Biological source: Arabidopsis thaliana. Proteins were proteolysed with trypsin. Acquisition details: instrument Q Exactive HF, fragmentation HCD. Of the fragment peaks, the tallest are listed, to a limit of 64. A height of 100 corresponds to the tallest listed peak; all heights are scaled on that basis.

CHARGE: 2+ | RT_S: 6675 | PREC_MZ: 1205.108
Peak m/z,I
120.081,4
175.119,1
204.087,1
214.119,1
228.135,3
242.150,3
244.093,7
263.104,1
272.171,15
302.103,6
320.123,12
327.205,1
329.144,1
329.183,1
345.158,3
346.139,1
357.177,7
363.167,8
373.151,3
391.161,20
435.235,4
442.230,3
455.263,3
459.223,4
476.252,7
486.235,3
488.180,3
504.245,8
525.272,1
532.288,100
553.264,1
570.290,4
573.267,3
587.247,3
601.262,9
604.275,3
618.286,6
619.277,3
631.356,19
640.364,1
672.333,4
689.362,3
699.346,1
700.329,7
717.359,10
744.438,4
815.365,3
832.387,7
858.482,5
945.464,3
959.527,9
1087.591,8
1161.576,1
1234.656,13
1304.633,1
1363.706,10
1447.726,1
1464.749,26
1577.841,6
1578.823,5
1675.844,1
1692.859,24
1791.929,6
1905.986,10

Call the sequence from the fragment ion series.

Precursor record: m/z 1205.108 | charge 2+ | neutral mass 2408.201 Da.

The y series is read from the C-terminus and starts from water plus a proton (19.018):
y1 175.119: +156.101 = R
y2 272.171: +97.052 = P
y3 435.235: +163.064 = Y
y4 532.288: +97.053 = P
y5 631.356: +99.068 = V
y6 744.438: +113.082 = L/I
y7 858.482: +114.044 = N
y8 959.527: +101.045 = T
y9 1087.591: +128.064 = Q
y10 1234.656: +147.065 = F
y11 1363.706: +129.050 = E
y12 1464.749: +101.043 = T
y13 1577.841: +113.092 = L/I
y14 1692.859: +115.018 = D
y15 1791.929: +99.070 = V
y16 1905.986: +114.057 = N
From the last y ion up to MH+: 503.22 = residues left unassigned

From the N-terminus, the b series, with one proton (1.007) as its origin:
b2 263.104: +262.097 = a gap consistent with D + F, or M + M
b3 320.123: +57.019 = G
b4 391.161: +71.038 = A
b5 504.245: +113.084 = L/I
b6 618.286: +114.041 = N
b7 717.359: +99.073 = V
b8 832.387: +115.028 = D
b9 945.464: +113.077 = L/I

The steps fix <262.097>GALNVDLTEFQTNLVPYPR, where a mass stands for residues that they leave open. L is written for L/I.

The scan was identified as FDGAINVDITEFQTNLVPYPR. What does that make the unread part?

The gap of 262.097 is FD, calculated 262.095.
Peptide mass: 2408.201 Da (calculated).

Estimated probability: 0.99
Identified fragments:
| m/z | ion |
|---|---|
| 175.12 | y1 |
| 272.17 | y2 |
| 435.24 | y3 |
| 532.29 | y4 |
| 631.36 | y5 |
| 744.44 | y6 |
| 858.48 | y7 |
| 959.53 | y8 |
| 1087.59 | y9 |
| 1234.66 | y10 |
| 1363.71 | y11 |
| 1464.75 | y12 |
| 1577.84 | y13 |
| 1692.86 | y14 |
| 1791.93 | y15 |
| 1905.99 | y16 |
| 263.10 | b2 |
| 320.12 | b3 |
| 391.16 | b4 |
| 504.25 | b5 |
| 618.29 | b6 |
| 717.36 | b7 |
| 832.39 | b8 |
| 945.46 | b9 |
| 1447.73 | y12-NH3 |
| 1675.84 | y14-NH3 |
| 373.15 | b4-H2O |
| 486.24 | b5-H2O |
| 601.26 | b6-NH3 |
| 699.35 | b7-H2O |
| 700.33 | b7-NH3 |
| 815.37 | b8-NH3 |
| 363.17 | a4 |
| 476.25 | a5 |
| 689.36 | a7 |
| 214.12 | internal NV |
| 228.14 | internal IN |
| 242.15 | internal GAI |
| 244.09 | internal DGA |
| 327.21 | internal INV |
| 329.14 | internal NVD |
| 329.18 | internal TNL |
| 357.18 | internal DGAI |
| 442.23 | internal INVD |
| 120.08 | Imm-F |